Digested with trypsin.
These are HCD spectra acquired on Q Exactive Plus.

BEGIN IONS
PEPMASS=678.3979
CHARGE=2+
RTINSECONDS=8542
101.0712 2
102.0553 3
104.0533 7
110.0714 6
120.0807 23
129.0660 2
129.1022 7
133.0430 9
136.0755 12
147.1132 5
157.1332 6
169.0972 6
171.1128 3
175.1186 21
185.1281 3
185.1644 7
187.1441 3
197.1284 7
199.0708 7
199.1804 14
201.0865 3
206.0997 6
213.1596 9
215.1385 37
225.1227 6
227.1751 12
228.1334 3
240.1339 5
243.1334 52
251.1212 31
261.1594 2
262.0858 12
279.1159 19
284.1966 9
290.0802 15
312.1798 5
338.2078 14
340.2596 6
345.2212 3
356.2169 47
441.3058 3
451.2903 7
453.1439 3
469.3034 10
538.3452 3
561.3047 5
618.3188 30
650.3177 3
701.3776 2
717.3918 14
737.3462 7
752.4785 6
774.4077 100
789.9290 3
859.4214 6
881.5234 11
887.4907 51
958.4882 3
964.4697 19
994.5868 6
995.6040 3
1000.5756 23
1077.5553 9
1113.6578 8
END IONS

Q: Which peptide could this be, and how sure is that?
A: ELLLLGVGSEAVR (prob. 99%)

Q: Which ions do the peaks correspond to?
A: {"a1": 102.0553, "int. LG": 171.1128, "y1": 175.1186, "int. LL-CO": 199.1804, "int. EA": 201.0865, "a2": 215.1385, "b2-H2O": 225.1227, "int. LL": 227.1751, "b2": 243.1334, "int. LLG": 284.1966, "b3-H2O": 338.2078, "int. LLL": 340.2596, "y3": 345.2212, "b3": 356.2169, "a4": 441.3058, "b4-H2O": 451.2903, "b4": 469.3034, "y6": 618.3188, "y7": 717.3918, "y8": 774.4077, "y9": 887.4907, "y10": 1000.5756, "y11": 1113.6578}

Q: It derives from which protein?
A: von Willebrand factor A domain-containing protein 2 (VWA2, Q5GFL6), residues 472 to 484.

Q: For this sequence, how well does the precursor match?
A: Expected m/z 678.3983; deviation -0.6 ppm.